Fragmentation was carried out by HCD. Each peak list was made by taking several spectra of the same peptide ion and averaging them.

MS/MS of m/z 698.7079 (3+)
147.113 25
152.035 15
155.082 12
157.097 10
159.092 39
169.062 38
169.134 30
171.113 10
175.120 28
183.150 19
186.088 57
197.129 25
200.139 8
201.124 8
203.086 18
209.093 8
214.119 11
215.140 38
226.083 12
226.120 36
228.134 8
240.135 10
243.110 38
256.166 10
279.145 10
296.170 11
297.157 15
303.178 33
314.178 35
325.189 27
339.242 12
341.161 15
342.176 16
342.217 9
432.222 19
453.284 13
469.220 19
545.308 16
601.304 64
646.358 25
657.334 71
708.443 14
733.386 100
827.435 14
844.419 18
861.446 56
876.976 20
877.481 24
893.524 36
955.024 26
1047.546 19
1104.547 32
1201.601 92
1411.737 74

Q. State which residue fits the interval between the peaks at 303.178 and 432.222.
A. Gap 129.044: glutamate (E), residue mass 129.043.

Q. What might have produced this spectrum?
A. GQGVVNKPIPGWQSTLEQR
Certainty: 0.99

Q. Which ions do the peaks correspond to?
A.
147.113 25 none
152.035 15 none
155.082 12 internal-PG
157.097 10 internal-GV
159.092 39 immonium W
169.062 38 b2-NH3+
169.134 30 none
171.113 10 none
175.120 28 y1+
183.150 19 none
186.088 57 b2+
197.129 25 internal-TL-H2O
200.139 8 none
201.124 8 none
203.086 18 none
209.093 8 none
214.119 11 internal-VN
215.140 38 internal-TL
226.083 12 b3-NH3+
226.120 36 none
228.134 8 none
240.135 10 none
243.110 38 b3+
256.166 10 internal-GVV
279.145 10 none
296.170 11 none
297.157 15 none
303.178 33 y2+
314.178 35 a4+
325.189 27 none
339.242 12 internal-KPI
341.161 15 internal-PGW
342.176 16 b4+
342.217 9 internal-VNK
432.222 19 y3+
453.284 13 internal-NKPI
469.220 19 internal-PGWQ
545.308 16 y4+
601.304 64 y10++
646.358 25 y5+
657.334 71 none
708.443 14 none
733.386 100 y6+
827.435 14 y14++
844.419 18 y7-NH3+
861.446 56 y7+
876.976 20 y15++
877.481 24 y15++ isotope
893.524 36 b9+
955.024 26 y17++
1047.546 19 none
1104.547 32 y9+
1201.601 92 y10+
1411.737 74 y12+

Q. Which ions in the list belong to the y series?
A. y1, y2, y3, y4, y5, y6, y7, y9, y10, y12, y14, y15 and y17.